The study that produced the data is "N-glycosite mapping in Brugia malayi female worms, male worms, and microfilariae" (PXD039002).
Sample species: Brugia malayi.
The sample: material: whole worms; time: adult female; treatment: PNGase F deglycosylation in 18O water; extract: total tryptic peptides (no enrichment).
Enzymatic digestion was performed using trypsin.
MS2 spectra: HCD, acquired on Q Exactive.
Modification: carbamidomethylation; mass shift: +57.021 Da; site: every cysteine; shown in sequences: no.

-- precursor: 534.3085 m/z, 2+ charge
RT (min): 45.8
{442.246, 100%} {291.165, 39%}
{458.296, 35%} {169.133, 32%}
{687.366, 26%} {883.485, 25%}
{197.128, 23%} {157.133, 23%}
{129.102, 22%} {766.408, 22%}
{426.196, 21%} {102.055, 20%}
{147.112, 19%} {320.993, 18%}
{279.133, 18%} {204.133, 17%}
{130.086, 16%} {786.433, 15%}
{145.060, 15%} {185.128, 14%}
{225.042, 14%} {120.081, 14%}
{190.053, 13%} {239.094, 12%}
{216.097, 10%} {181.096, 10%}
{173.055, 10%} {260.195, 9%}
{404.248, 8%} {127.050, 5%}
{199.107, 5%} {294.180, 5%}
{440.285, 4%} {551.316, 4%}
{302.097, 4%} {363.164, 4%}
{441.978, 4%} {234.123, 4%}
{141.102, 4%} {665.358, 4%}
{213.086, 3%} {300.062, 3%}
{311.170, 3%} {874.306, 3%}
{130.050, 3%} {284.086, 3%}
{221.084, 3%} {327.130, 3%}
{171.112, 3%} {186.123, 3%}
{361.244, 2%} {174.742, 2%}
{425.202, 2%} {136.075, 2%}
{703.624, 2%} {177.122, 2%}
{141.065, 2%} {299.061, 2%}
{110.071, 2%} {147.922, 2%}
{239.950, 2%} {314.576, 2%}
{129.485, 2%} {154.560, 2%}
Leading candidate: IAPVNDPTLK
How sure: almost certain, 99%
Modified residues: none | Chemical formula: C48H82N12O15 | Theoretical neutral mass: 1066.6023 Da | Matched intensity: 46% | Bonds covered: 7 of 9 | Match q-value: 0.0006 | Protein match: Prion-like-, putative (Bma-ketn-1, A0A4E9FQM8) | Position in protein: 1153-1162 | Observed mass: 1066.602 Da | Residues the ladder does not order: I1-A2, N5-D6
What each peak is: 147.112 is y1; 260.195 is y2; 361.244 is y3; 458.296 is y4; 687.366 is y6; 786.433 is y7; 883.485 is y8; 442.246 is y8++; 185.128 is b2; 129.102 is y1-H2O; 130.086 is y1-NH3; 440.285 is y4-H2O; 157.133 is a2; 311.170 is int PVN; 327.130 is int NDP; 426.196 is int PVND